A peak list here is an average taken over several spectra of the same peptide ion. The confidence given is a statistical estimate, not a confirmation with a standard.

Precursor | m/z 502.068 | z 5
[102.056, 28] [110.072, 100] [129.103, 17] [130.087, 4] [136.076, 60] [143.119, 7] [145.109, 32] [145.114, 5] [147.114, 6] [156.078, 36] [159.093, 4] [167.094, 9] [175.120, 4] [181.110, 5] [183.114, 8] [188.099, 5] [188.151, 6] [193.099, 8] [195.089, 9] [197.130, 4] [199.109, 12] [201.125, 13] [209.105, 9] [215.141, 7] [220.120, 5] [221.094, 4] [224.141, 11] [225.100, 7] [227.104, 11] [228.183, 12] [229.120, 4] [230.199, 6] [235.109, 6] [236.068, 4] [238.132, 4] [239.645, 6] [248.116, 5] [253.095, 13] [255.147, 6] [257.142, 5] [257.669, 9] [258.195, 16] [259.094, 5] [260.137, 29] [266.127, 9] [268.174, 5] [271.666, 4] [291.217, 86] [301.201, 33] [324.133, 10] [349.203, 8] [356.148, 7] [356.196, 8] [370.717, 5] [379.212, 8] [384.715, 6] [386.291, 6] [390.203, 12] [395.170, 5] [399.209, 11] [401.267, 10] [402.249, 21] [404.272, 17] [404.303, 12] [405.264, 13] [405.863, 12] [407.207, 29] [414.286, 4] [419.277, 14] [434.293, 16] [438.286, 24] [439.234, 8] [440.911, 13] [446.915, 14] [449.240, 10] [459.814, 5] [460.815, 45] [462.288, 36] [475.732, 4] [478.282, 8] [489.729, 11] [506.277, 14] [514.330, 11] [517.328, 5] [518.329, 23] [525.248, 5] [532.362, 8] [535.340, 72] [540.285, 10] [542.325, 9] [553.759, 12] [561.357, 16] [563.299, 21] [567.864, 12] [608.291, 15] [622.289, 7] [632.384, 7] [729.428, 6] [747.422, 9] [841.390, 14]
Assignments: 291.217 = y1, 438.286 = y2, 535.340 = y3, 268.174 = y3++, 404.272 = y4++, 460.815 = y5++, 518.329 = y6++, 567.864 = y7++, 632.384 = y8++, 729.428 = y10++, 260.137 = b1, 407.207 = b2, 506.277 = b3, 563.299 = b4, 841.390 = b6, 489.729 = b7++, 525.248 = b8++, 553.759 = b9++, 622.289 = b10++, 517.328 = y3-H2O, 379.212 = a2, 478.282 = a3, 167.094 = int(GH-CO), 181.110 = int(HA-CO), 193.099 = int(GY-CO), 195.089 = int(GH), 201.125 = int(EV-CO), 209.105 = int(HA), 221.094 = int(GY), 225.100 = int(DH-CO), 229.120 = int(EV), 253.095 = int(DH), 266.127 = int(HAG), 324.133 = int(DHA), 386.291 = int(LK[iTRAQ4plex]), 395.170 = int(AGHE), 102.056 = Imm-E, 110.072 = Imm-H, 136.076 = Imm-Y, 145.109 = tag ion
Potential peptides:
  [iTRAQ4plex]-DFVGYDHAGHEVDLK[iTRAQ4plex]PFK[iTRAQ4plex], 99%
Formula: C108[13C]9H172N27[15N]3O31; Theoretical neutral mass: 2505.3018 Da; Organism: Plasmodium falciparum

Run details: Sample origin: Plasmodium falciparum. Fragmentation by HCD.